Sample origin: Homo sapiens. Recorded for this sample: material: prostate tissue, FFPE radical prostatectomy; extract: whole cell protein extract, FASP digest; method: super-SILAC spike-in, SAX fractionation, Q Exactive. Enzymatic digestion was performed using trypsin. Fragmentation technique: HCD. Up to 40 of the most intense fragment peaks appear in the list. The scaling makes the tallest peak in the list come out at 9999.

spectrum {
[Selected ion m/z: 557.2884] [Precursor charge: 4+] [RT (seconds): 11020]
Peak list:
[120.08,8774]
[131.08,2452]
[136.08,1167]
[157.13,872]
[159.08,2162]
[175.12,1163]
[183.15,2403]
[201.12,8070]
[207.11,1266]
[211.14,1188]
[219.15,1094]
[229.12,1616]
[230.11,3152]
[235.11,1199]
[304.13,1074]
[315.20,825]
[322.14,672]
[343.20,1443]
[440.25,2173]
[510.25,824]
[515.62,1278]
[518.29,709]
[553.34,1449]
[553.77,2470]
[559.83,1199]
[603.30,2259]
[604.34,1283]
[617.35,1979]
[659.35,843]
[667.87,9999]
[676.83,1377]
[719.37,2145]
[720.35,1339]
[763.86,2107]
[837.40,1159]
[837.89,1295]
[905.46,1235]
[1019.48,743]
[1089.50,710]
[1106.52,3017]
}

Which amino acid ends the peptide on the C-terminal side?
Arginine, i.e. R.

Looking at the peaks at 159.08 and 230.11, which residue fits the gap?
The difference is 71.03, which corresponds to alanine (A), residue mass 71.04.

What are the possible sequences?
#1 SAALPIFSSFVSNWDEATKR 99%

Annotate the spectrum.
y1 at 175.12; y5 at 604.34; y6 at 719.37; y7 at 905.46; y8 at 1019.48; y8++ at 510.25; y9 at 1106.52; y9++ at 553.77; y10++ at 603.30; y11++ at 676.83; y12++ at 720.35; y13++ at 763.86; y14++ at 837.40; b2 at 159.08; b3 at 230.11; b4 at 343.20; b5 at 440.25; b6 at 553.34; y9-NH3 at 1089.50; a2 at 131.08; a4 at 315.20; int LP-CO at 183.15; int FS-CO at 207.11; int LP at 211.14; int FS at 235.11; int FSS-H2O at 304.13; int FSS at 322.14; immonium F at 120.08; y14++ M+1 at 837.89